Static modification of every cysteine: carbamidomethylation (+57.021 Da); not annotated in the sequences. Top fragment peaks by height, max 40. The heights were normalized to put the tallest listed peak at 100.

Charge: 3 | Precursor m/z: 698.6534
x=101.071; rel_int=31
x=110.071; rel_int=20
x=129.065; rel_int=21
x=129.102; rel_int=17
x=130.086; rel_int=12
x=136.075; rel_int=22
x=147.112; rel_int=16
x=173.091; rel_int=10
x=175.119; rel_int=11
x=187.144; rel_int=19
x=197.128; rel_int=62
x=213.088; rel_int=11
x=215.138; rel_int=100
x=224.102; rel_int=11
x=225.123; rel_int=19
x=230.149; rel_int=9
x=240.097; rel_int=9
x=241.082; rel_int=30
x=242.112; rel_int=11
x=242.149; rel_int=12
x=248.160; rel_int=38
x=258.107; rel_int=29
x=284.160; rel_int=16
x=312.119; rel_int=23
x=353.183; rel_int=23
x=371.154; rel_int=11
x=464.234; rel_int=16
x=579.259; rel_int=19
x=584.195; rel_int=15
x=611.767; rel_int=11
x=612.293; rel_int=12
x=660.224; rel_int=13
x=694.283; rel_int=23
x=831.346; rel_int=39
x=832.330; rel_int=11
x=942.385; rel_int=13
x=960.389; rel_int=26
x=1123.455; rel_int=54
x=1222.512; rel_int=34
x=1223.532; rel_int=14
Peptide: EIQEASTIVYEHDDSETK (confidence 0.98)
Molecular formula: C88H136N22O37; Share of listed intensity explained: 66%; Cleavages seen: 9 of 17; Observed mass: 2092.938 Da
Fragment assignments:
mz,ion
101.071,Imm-Q
110.071,Imm-H
129.102,y1-H2O
130.086,y1-NH3
136.075,Imm-Y
147.112,y1
215.138,a2
225.123,b2-H2O
230.149,y2-H2O
240.097,internal QE-H2O
242.149,internal IQ
248.160,y2
258.107,internal QE
353.183,b3-H2O
464.234,y4
579.259,y5
611.767,y10(2+)
694.283,y6
831.346,y7
942.385,y8-H2O
960.389,y8
1123.455,y9
1222.512,y10

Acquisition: Conditions of this sample: run type: standard. The fragments were produced by HCD. The peptides are synthetic standards.